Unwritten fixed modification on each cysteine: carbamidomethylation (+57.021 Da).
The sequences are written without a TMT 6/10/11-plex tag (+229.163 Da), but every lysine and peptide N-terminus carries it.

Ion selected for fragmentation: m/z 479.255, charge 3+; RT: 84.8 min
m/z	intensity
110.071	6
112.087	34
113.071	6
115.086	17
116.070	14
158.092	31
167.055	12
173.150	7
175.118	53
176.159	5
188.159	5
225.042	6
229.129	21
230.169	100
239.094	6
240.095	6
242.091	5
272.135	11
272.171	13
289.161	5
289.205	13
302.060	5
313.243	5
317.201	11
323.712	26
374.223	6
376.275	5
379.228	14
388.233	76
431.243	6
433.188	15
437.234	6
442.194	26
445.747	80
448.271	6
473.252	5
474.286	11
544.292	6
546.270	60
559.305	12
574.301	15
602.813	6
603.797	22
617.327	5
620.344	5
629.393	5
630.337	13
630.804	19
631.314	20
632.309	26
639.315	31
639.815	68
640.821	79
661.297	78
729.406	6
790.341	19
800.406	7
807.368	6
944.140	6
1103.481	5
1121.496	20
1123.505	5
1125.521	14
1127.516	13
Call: SGGDDEKGGR - 0.99
Modifications: only the fixed ones
Calculated monoisotopic mass: 1434.7469 Da
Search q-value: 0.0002
Taxon: Chlamydomonas reinhardtii
Precursor neutral mass: 1434.743 Da
Residues the ladder does not order: none
Peak assignments: 175.12 -> y1, 289.16 -> y3, 323.71 -> y4^2, 388.23 -> y5^2, 445.75 -> y6^2, 317.20 -> b1, 374.22 -> b2, 431.24 -> b3, 546.27 -> b4, 661.30 -> b5, 790.34 -> b6, 574.30 -> b7^2, 602.81 -> b8^2, 158.09 -> y1-NH3, 272.14 -> y3-NH3, 629.39 -> y4-NH3, 379.23 -> y5-H2O^2, 437.23 -> y6-NH3^2, 289.21 -> a1, 473.25 -> p-H2O^3, 112.09 -> imm(R-NH3), 230.17 -> cleaved tag

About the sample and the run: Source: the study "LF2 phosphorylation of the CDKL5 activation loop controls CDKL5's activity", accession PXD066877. Organism of origin: Chlamydomonas reinhardtii. Conditions of this sample: method: TMT 6-plex, Q Exactive Plus. Proteins were subjected to digestion with trypsin. Fragmented by HCD.